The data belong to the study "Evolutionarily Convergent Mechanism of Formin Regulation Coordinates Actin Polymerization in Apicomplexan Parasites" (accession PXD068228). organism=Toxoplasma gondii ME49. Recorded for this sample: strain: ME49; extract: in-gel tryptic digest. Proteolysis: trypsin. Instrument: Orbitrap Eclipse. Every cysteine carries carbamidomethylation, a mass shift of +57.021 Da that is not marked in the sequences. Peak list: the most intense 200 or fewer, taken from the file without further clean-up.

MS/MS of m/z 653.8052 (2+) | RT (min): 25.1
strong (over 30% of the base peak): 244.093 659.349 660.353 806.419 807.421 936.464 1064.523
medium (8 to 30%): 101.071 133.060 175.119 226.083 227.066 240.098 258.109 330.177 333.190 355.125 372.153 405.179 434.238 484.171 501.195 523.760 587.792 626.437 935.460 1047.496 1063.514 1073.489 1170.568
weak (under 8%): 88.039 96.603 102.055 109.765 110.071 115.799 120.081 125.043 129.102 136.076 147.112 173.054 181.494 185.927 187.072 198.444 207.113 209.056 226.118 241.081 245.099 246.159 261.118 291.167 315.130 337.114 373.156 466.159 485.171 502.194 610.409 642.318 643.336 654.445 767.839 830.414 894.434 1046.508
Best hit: DQQEFPQTSAR - 99%
Monoisotopic mass: 1305.5949 Da
Mass error: +0.7 ppm
Share of listed intensity explained: 40%
Bond coverage: 8 of 10
Measured neutral mass: 1305.596 Da
Annotation: 88.04 a1, 101.07 imm Q, 102.06 imm E, 120.08 imm F, 175.12 y1, 226.08 b2-H2O, 227.07 b2-NH3, 244.09 b2, 245.10 b2 13C, 246.16 y2, 330.18 y6++, 333.19 y3, 355.13 b3-NH3, 372.15 b3, 373.16 b3 13C, 405.18 int(QEF), 434.24 y4, 484.17 b4-NH3, 485.17 b4-NH3 13C, 501.20 b4, 502.19 b4 13C, 642.32 y6-NH3, 659.35 y6, 806.42 y7, 935.46 y8, 1063.51 y9